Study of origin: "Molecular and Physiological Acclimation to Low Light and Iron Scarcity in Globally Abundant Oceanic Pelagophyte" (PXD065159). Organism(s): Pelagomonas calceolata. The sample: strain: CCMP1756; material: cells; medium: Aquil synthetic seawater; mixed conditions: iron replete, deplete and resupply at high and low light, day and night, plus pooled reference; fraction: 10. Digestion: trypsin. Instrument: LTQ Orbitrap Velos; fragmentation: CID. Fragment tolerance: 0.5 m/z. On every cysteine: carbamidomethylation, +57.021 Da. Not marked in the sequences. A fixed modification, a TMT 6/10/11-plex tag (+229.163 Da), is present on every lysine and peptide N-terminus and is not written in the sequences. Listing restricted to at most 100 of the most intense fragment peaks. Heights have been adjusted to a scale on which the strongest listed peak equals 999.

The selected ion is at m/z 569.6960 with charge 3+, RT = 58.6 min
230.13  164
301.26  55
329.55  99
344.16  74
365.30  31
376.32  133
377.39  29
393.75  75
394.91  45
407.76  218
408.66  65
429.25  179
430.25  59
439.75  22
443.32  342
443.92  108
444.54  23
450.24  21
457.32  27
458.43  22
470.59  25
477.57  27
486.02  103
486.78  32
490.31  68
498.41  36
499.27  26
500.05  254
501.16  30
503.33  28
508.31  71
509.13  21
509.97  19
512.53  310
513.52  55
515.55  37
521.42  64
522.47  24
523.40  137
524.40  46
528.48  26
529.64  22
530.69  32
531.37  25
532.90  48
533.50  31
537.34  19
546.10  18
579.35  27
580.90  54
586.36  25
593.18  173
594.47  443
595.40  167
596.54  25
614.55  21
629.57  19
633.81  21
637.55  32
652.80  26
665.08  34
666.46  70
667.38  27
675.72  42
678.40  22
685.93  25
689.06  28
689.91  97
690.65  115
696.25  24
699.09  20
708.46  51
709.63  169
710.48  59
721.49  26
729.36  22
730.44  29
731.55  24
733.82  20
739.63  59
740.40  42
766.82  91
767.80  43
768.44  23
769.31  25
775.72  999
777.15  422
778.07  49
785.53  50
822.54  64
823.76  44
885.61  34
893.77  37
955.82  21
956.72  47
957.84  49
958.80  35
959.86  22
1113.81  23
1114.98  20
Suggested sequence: VKQALDAFK - firm, 99%
Intensity explained: 32%
Bonds covered: 7 of 8
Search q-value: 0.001
Protein match: EF-hand domain-containing protein (PECAL_2P21010, A0A8J2X090)
Labelled peaks: {"376.32": "y1 +K", "523.40": "y2 +F", "594.47": "y3 +A", "709.63": "y4 +D", "822.54": "y5 +L", "689.91": "y8^2+ +KQA", "407.76": "b3^2+ +VKQ", "885.61": "b4 +A", "443.32": "b4^2+", "500.05": "b5^2+ +L", "1113.81": "b6 +D", "593.18": "b7^2+ +A", "377.39": "y1 isotope", "524.40": "y2 isotope", "595.40": "y3 isotope", "710.48": "y4 isotope", "1114.98": "b6 isotope"}